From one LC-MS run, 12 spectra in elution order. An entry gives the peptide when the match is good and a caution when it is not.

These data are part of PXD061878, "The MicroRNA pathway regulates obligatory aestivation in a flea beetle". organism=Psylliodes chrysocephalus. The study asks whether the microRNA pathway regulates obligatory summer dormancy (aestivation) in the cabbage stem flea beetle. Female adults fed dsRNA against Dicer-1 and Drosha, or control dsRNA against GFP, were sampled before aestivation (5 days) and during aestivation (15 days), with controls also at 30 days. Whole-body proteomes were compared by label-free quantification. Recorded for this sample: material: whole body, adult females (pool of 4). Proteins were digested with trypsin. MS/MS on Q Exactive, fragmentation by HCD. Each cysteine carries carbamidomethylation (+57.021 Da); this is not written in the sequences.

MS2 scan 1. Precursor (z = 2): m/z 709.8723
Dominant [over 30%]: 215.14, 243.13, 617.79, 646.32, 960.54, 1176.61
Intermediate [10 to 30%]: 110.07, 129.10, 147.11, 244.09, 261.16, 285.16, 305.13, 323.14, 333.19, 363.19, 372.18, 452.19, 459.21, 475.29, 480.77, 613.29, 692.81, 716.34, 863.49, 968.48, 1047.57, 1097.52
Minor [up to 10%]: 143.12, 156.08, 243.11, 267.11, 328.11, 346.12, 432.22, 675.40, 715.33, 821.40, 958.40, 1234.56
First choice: LEESPSTTVTLNK (confident)
Peak labels: {"y1": 147.11, "y2": 261.16, "y4": 475.29, "y6": 675.40, "y8": 863.49, "y9": 960.54, "y9^2": 480.77, "y10": 1047.57, "y11": 1176.61, "b2": 243.13, "b3": 372.18, "b4": 459.21, "y1-18": 129.10, "a2": 215.14, "internal EES-18": 328.11, "internal EES": 346.12}

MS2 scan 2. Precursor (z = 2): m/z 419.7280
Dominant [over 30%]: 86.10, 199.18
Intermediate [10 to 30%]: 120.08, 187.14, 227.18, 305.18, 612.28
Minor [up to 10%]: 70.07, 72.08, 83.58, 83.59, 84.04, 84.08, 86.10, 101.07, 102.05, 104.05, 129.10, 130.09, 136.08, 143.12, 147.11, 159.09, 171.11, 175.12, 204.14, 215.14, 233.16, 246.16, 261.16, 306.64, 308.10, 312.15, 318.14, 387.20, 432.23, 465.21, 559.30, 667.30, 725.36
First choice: IIFCTGK (confident)
Peak labels: {"y1": 147.11, "y2": 204.14, "y3": 305.18, "y4": 465.21, "y5": 612.28, "y5^2": 306.64, "y6": 725.36, "b2": 227.18, "y1-18": 129.10, "y1-17": 130.09, "a2": 199.18, "internal IF-28": 233.16, "internal IF": 261.16, "internal FC": 308.10, "imm. K-17": 84.08, "imm. L/I": 86.10, "imm. F": 120.08}

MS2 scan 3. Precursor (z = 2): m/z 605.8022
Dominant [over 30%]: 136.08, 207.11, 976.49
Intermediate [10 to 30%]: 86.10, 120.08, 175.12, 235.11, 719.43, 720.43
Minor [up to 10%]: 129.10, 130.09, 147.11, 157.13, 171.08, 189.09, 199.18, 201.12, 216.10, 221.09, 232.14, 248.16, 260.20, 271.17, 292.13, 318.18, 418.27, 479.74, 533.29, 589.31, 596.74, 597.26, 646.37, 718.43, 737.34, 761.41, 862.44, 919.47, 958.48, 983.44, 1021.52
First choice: AYGGTDIDSALK (confident)
Peak labels: {"y1": 147.11, "y2": 260.20, "y4": 418.27, "y5": 533.29, "y6": 646.37, "y7": 761.41, "y8": 862.44, "y9": 919.47, "y10": 976.49, "b2": 235.11, "b3": 292.13, "y1-18": 129.10, "y1-17": 130.09, "y10-18": 958.48, "y10-18^2": 479.74, "a2": 207.11, "internal GGT": 216.10, "internal YG": 221.09, "imm. L/I": 86.10, "imm. Y": 136.08}

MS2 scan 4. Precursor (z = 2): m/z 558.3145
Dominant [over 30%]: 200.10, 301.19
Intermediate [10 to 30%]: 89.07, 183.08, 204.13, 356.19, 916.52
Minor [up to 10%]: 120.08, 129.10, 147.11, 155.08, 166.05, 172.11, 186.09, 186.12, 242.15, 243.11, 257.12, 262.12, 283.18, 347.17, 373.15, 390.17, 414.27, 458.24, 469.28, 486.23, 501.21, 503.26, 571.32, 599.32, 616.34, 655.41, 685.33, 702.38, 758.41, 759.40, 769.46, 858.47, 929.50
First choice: AQFNGALIPGK (confident)
Peak labels: {"y1": 147.11, "y2": 204.13, "y3": 301.19, "y4": 414.27, "y7": 655.41, "y8": 769.46, "y9": 916.52, "b2": 200.10, "b3": 347.17, "y1-18": 129.10, "y2-18": 186.12, "y3-18": 283.18, "b2-17": 183.08, "b5-17": 501.21, "b7-17": 685.33, "a2": 172.11, "internal PG": 155.08, "internal GAL": 242.15, "internal NGA": 243.11, "internal FN": 262.12, "internal NGAL": 356.19, "internal QFN": 390.17, "imm. F": 120.08}

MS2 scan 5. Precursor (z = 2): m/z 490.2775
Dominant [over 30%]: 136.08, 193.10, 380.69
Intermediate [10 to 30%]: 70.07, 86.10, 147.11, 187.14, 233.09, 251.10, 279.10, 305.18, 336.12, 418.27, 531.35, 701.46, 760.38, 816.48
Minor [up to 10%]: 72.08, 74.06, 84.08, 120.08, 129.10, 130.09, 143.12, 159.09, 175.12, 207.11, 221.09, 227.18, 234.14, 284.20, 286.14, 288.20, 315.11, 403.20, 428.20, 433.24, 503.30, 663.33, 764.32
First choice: YDGIILASK (confident)
Peak labels: {"y1": 147.11, "y2": 234.14, "y3": 305.18, "y4": 418.27, "y5": 531.35, "y7": 701.46, "y8": 816.48, "b2": 279.10, "b3": 336.12, "y1-18": 129.10, "y1-17": 130.09, "a2": 251.10, "internal II": 227.18, "internal GII": 284.20, "internal DGI": 286.14, "imm. K-17": 84.08, "imm. L/I": 86.10, "imm. Y": 136.08}

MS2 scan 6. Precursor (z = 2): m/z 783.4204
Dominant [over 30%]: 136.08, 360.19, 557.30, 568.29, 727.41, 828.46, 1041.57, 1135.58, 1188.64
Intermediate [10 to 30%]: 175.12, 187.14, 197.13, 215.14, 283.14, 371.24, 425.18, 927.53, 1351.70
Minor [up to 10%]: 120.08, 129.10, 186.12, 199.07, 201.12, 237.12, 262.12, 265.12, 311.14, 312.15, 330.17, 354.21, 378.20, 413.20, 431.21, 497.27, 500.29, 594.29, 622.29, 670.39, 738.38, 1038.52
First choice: LTYFNVTGLGEPVR (confident)
Peak labels: {"y1": 175.12, "y3": 371.24, "y4": 500.29, "y5": 557.30, "y6": 670.39, "y7": 727.41, "y8": 828.46, "y9": 927.53, "y10": 1041.57, "y11": 1188.64, "y12": 1351.70, "b2": 215.14, "b3": 378.20, "b6": 738.38, "y3-17": 354.21, "b2-18": 197.13, "b3-18": 360.19, "b5-17": 622.29, "a2": 187.14, "internal VT": 201.12, "internal TY-28": 237.12, "internal FN": 262.12, "internal TY": 265.12, "internal YF-28": 283.14, "internal YF": 311.14, "internal YFN": 425.18, "imm. F": 120.08, "imm. Y": 136.08}

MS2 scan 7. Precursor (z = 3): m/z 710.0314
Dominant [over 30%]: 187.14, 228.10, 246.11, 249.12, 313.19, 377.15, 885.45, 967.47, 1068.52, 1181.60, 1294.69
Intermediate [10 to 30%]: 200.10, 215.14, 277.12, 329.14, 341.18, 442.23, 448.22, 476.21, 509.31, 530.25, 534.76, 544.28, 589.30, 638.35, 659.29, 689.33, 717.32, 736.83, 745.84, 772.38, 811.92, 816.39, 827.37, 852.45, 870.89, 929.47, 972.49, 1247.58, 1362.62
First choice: SGTIFDNVLITDDVEYAKK (confident)
Peak labels: {"y4": 509.31, "y5": 638.35, "y7": 852.45, "y8": 967.47, "y9": 1068.52, "y9^2": 534.76, "y10": 1181.60, "y11": 1294.69, "y14^2": 811.92, "y15^2": 885.45, "b3": 246.11, "b3-18": 228.10, "b4-18": 341.18, "b7-18": 717.32, "b8-18": 816.39, "b9-18": 929.47, "internal TI-28": 187.14, "internal TI": 215.14, "internal DNV": 329.14, "internal FDN": 377.15, "internal DNVL": 442.23, "internal FDNV": 476.21}

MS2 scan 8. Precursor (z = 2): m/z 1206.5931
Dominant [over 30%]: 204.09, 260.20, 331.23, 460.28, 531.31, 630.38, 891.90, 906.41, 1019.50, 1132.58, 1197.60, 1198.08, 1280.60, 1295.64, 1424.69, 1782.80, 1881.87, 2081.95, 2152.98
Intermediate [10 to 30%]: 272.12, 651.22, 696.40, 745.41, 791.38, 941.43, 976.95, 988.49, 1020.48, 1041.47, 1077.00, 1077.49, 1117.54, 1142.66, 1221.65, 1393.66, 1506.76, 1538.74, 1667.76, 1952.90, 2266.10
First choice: YGLWRDDILYENEDVAEALK (confident)
Peak labels: {"y2": 260.20, "y3": 331.23, "y4": 460.28, "y5": 531.31, "y6": 630.38, "y7": 745.41, "y9": 988.49, "y10": 1117.54, "y11": 1280.60, "y12": 1393.66, "y13": 1506.76, "b6": 791.38, "b7": 906.41, "b8": 1019.50, "b9": 1132.58, "b10": 1295.64, "b11": 1424.69, "b12": 1538.74, "b13": 1667.76, "b14": 1782.80, "b14^2": 891.90, "b15": 1881.87, "b15^2": 941.43, "b16": 1952.90, "b16^2": 976.95, "b17": 2081.95, "b17^2": 1041.47, "b18": 2152.98, "b18^2": 1077.00, "p-18^2": 1197.60, "p-17^2": 1198.08, "internal AEA": 272.12}

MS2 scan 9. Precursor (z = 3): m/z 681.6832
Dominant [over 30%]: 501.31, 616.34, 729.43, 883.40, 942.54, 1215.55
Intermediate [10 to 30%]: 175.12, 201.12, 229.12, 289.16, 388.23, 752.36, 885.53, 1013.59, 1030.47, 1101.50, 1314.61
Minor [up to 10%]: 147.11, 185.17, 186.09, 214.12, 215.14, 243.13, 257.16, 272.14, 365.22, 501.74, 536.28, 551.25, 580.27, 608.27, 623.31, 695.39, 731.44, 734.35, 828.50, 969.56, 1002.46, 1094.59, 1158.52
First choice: DLGIHSEMFAGGVIDLVNR (confident)
Peak labels: {"y1": 175.12, "y2": 289.16, "y3": 388.23, "y4": 501.31, "y5": 616.34, "y6": 729.43, "y6^2": 365.22, "y7": 828.50, "y9": 942.54, "b2": 229.12, "b5": 536.28, "b6": 623.31, "b7": 752.36, "b8": 883.40, "b9": 1030.47, "b10": 1101.50, "b10^2": 551.25, "b11": 1158.52, "b12": 1215.55, "b12^2": 608.27, "b13": 1314.61, "y2-17": 272.14, "b7-18": 734.35, "a2": 201.12, "internal AGG": 186.09, "internal VN": 214.12}

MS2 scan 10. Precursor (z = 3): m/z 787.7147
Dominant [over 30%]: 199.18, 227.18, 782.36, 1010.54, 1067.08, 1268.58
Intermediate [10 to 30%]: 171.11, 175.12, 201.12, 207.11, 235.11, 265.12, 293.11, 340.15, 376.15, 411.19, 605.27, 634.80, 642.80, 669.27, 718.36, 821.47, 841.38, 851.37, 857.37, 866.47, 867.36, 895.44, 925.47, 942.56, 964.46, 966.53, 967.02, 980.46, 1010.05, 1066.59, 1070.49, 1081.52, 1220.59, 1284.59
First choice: LAM(ox)QEFMILPTGATSFTEAMR (tentative) / LAMQEFM(ox)ILPTGATSFTEAMR (tentative)
Peak labels under the best match: {"y1": 175.12, "y7": 841.38, "y10": 1070.49, "y12^2": 634.80, "b8": 980.46}

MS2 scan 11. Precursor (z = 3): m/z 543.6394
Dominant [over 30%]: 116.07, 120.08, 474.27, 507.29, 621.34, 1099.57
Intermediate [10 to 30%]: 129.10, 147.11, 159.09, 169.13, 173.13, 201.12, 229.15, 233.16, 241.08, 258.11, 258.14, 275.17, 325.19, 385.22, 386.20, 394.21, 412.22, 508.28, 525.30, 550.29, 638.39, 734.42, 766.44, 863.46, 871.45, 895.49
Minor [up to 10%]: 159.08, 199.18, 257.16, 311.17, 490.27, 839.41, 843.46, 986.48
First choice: NPISLLQEIFAQQK (confident)
Peak labels: {"y1": 147.11, "y2": 275.17, "y4": 474.27, "y5": 621.34, "y5^2": 311.17, "y6": 734.42, "y7": 863.46, "b3": 325.19, "b4": 412.22, "b5": 525.30, "b6": 638.39, "b7": 766.44, "b8": 895.49, "y1-18": 129.10, "y2-18": 257.16, "y2-17": 258.14, "y3-18": 385.22, "y3-17": 386.20, "b4-18": 394.21, "b5-18": 507.29, "b5-17": 508.28, "internal IS-28": 173.13, "internal IS": 201.12, "internal QE": 258.11, "imm. F": 120.08}

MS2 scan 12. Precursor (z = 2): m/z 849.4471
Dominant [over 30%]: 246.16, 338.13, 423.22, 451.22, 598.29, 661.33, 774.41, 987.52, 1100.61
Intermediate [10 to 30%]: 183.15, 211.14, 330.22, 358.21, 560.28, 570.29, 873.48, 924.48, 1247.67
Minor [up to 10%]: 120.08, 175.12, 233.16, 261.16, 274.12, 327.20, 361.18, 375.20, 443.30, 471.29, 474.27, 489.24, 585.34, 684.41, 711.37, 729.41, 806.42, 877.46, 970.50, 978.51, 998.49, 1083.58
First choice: (pyro)-QEPLFINVITAQDAR (confident)
Peak labels: {"y1": 175.12, "y2": 246.16, "y3": 361.18, "y4": 489.24, "y5": 560.28, "y6": 661.33, "y7": 774.41, "y8": 873.48, "y9": 987.52, "y10": 1100.61, "y11": 1247.67, "y13^2": 729.41, "b3": 338.13, "b4": 451.22, "b5": 598.29, "b6": 711.37, "b8": 924.48, "y9-17": 970.50, "y10-17": 1083.58, "a4": 423.22, "a5": 570.29, "internal PL-28": 183.15, "internal PL": 211.14, "internal LF-28": 233.16, "internal LF": 261.16, "internal INV": 327.20, "internal PLF": 358.21, "internal FIN": 375.20, "internal PLFI": 471.29, "internal FINV": 474.27, "internal PLFIN": 585.34, "internal PLFINV": 684.41, "imm. F": 120.08}